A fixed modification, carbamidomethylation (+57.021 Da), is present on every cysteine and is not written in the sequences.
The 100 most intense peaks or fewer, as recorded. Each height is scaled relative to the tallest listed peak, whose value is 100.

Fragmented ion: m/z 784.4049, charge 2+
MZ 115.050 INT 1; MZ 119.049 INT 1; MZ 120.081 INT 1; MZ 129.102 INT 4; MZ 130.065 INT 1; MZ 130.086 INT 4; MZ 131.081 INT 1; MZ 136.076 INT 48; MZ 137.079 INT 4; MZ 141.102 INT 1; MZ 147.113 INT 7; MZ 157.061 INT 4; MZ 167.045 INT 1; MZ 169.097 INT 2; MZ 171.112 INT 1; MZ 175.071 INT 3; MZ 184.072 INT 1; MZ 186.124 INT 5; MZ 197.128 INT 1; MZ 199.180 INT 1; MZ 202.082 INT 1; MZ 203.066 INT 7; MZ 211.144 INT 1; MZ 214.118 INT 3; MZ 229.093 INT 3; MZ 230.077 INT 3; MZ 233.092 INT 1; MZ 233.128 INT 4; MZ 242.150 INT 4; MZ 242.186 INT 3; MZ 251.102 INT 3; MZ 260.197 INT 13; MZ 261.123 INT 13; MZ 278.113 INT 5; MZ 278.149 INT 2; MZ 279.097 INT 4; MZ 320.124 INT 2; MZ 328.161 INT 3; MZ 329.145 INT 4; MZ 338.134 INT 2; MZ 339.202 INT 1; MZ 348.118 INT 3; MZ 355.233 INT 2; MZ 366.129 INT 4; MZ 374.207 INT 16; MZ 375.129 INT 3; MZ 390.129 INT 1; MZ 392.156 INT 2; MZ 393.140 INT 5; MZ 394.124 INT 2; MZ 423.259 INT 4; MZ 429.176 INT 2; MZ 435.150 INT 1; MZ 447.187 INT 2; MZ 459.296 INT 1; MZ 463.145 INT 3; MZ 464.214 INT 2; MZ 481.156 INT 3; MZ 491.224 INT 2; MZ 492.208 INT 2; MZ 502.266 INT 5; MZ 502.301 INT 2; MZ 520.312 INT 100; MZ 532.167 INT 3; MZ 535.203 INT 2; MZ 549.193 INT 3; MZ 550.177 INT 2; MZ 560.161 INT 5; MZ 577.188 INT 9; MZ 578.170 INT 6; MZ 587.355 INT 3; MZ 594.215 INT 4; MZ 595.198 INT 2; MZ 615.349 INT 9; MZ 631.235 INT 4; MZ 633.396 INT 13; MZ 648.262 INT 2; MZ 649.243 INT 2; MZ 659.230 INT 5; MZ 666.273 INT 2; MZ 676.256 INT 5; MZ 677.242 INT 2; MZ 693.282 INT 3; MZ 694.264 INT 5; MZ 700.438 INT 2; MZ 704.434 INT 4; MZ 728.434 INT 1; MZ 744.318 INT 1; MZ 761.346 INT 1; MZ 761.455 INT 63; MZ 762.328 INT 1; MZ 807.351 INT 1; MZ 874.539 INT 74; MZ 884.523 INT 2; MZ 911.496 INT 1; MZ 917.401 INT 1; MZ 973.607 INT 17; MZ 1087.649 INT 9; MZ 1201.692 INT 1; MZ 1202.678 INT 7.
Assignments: 147.113 y1 +K, 260.197 y2 +L, 423.259 y3 +Y, 520.312 y4 +P, 633.396 y5 +L, 704.434 y6 +A, 761.455 y7 +G, 874.539 y8 +I, 973.607 y9 +V, 1087.649 y10 +N, 1202.678 y11 +N[Deamidated], 203.066 b2 +SD, 366.129 b3 +Y, 481.156 b4 +N[Deamidated], 595.198 b5 +N, 694.264 b6 +V, 807.351 b7 +I, 129.102 y1-H2O, 130.086 y1-NH3, 242.186 y2-H2O, 502.301 y4-H2O, 348.118 b3-H2O, 463.145 b4-H2O, 577.188 b5-H2O, 578.170 b5-NH3, 676.256 b6-H2O, 677.242 b6-NH3, 917.401 b9-H2O, 175.071 a2, 338.134 a3, 666.273 a6, 171.112 int. IG, 186.124 int. NV-CO, 202.082 int. N[Deamidated]N-CO, 211.144 int. LP, 214.118 int. NV, 230.077 int. N[Deamidated]N, 233.128 int. PY-CO, 242.150 int. IGA, 251.102 int. DY-CO, 261.123 int. PY, 279.097 int. DY, 329.145 int. N[Deamidated]NV, 339.202 int. GALP, 355.233 int. IGAL, 374.207 int. LPY, 393.140 int. YN[Deamidated]N, 394.124 int. DYN[Deamidated], 492.208 int. YN[Deamidated]NV, 136.076 imm Y, 137.079 imm Y iso1
ID: SDYN[Deamidated]NVIGALPYLK
Reliability: 99%
Modified residues: deamidation on N4; Backbone bonds with an ion: 12 of 13; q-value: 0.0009; Order not fixed by the main ion series: S1-D2

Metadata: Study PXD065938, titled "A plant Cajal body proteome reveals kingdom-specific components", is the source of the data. The sample was prepared from Nicotiana benthamiana. The sample: material: leaf; extract: streptavidin-enriched biotinylated proteins; treatment: biotin labelling; method: Q Exactive HF, top7; pooled peak list. The peptides result from digestion with trypsin. These are deconvoluted peaks, so an ion of higher charge, the precursor included, can appear at its 1+ m/z.